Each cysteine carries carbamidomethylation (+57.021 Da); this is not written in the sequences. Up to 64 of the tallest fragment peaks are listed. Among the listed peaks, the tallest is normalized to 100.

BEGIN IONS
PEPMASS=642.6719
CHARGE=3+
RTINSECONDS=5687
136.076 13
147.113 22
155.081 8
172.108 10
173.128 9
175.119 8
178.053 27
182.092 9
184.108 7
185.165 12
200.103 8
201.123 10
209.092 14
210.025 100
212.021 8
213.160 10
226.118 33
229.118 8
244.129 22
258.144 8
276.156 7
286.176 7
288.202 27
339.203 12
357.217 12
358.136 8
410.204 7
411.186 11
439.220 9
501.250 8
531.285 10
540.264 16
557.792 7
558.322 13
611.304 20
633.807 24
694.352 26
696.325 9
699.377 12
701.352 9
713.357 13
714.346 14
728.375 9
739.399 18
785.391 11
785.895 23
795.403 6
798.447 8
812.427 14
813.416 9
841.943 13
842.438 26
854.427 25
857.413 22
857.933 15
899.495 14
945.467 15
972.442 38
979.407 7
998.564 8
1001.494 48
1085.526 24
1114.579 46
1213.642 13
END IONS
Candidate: DKLNNQVLFDKATYEK - 0.99
Modified residues: none
Mass error: +2.3 ppm
Intensity explained: 41%
Protein match: Small ribosomal subunit protein eS25 (RpS25, P48588)
Location: 41-56
Observed mass: 1924.994 Da
Labelled peaks: 136.076: Y immonium | 147.113: y1 | 226.118: b2-H2O | 244.129: b2 | 258.144: y2-H2O | 276.156: y2 | 339.203: b3-H2O | 357.217: b3 | 439.220: y3 | 501.250: y8++ | 540.264: y4 | 557.792: y9++ | 611.304: y5 | 696.325: b6-NH3 | 713.357: b6 | 728.375: y12++ | 739.399: y6 | 795.403: b7-NH3 | 812.427: b7 | 841.943: y14++ | 842.438: y14++ iso1 | 854.427: y7 | 1001.494: y8 | 1114.579: y9 | 1213.642: y10

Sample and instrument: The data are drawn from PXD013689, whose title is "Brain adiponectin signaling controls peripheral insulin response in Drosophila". Origin (species): Drosophila melanogaster. Protein digestion was performed with trypsin. Mass spectrometer: Q Exactive.